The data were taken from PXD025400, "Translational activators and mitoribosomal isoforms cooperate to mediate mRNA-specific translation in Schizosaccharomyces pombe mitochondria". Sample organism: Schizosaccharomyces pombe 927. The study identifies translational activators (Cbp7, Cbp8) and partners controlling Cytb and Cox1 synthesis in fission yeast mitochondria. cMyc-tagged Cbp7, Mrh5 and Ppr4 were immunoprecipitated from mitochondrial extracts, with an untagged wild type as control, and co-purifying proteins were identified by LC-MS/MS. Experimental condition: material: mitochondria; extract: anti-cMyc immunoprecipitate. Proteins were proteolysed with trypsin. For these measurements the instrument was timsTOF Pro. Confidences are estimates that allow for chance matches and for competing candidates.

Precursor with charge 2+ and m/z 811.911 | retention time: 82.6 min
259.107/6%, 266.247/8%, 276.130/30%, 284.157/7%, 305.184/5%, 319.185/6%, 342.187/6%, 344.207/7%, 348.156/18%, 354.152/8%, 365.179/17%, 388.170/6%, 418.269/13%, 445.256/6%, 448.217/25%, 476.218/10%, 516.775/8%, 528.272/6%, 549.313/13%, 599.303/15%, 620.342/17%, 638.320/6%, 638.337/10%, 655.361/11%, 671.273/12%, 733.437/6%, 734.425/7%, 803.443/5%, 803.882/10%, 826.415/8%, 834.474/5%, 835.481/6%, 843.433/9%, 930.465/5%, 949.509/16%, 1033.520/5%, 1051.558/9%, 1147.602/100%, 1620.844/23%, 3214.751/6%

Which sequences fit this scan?
AEFQPTDTLAMLSAK
Chance of being right: 99%

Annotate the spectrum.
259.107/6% [unknown], 266.247/8% [unknown], 276.130/30% [unknown], 284.157/7% [unknown], 305.184/5% [y3], 319.185/6% [unknown], 342.187/6% [unknown], 344.207/7% [unknown], 348.156/18% [b3], 354.152/8% [unknown], 365.179/17% [unknown], 388.170/6% [unknown], 418.269/13% [y4], 445.256/6% [unknown], 448.217/25% [unknown], 476.218/10% [b4], 516.775/8% [y10-H2O++], 528.272/6% [internal PTDTL], 549.313/13% [y5], 599.303/15% [internal PTDTLA], 620.342/17% [y6], 638.320/6% [unknown], 638.337/10% [y12++], 655.361/11% [unknown], 671.273/12% [unknown], 733.437/6% [y7], 734.425/7% [unknown], 803.443/5% [unknown], 803.882/10% [unknown], 826.415/8% [unknown], 834.474/5% [y8], 835.481/6% [unknown], 843.433/9% [unknown], 930.465/5% [unknown], 949.509/16% [y9], 1033.520/5% [y10-NH3], 1051.558/9% [unknown], 1147.602/100% [y11], 1620.844/23% [unknown], 3214.751/6% [unknown]

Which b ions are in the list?
b3 and b4.

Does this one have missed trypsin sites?
No missed sites.

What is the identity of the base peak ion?
m/z 1147.602 is y11: the last 11 residues (PTDTLAMLSAK), charge 1+.

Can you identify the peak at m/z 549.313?
The ion y5 gives the peak at m/z 549.313; it corresponds to the last 5 residues (MLSAK), charge 1+.